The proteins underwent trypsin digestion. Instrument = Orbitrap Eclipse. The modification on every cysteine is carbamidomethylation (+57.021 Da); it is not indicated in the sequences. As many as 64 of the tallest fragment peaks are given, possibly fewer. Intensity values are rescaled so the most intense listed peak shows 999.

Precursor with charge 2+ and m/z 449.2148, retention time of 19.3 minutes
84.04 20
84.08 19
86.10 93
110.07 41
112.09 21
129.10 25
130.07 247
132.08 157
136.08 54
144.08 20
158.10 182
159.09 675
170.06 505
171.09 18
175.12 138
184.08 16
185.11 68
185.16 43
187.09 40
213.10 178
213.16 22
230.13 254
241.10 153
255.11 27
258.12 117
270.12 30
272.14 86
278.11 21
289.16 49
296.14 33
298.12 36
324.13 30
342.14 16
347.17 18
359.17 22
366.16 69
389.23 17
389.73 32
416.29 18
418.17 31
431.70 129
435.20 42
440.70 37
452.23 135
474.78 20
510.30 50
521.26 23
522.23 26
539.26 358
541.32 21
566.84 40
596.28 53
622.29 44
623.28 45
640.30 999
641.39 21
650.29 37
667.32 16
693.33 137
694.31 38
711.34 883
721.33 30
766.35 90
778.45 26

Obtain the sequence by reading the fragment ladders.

The precursor ion at m/z 449.2148 carries charge 2+, so its neutral mass is 896.415 Da.

y-ion series, C-terminus onward, starting at 19.018 (water plus a proton):
y1 175.12: +156.10 = R
y2 289.16: +114.04 = N
y3 452.23: +163.07 = Y
y4 539.26: +87.03 = S
y5 640.30: +101.04 = T
y6 711.34: +71.04 = A
Step from the final y ion to the whole peptide (MH+): 186.08 = W

The b series goes from the N-terminus, and its starting value is a proton (1.007):
b2 258.12: +257.11 = a gap that may be A + W, or E + Q (this step gives no order)
b3 359.17: +101.05 = T

The matched sequence, WATSYNR, has a theoretical mass of 896.414 Da.

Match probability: 0.99
Fragment ions: 175.12: y1; 289.16: y2; 452.23: y3; 539.26: y4; 640.30: y5; 711.34: y6; 258.12: b2; 359.17: b3; 272.14: y2-NH3; 435.20: y3-NH3; 522.23: y4-NH3; 622.29: y5-H2O; 623.28: y5-NH3; 693.33: y6-H2O; 694.31: y6-NH3; 347.17: y6-H2O++; 230.13: a2; 440.70: precursor-NH3++; 278.11: int(YN); 112.09: R-NH3 immonium; 136.08: Y immonium; 159.09: W immonium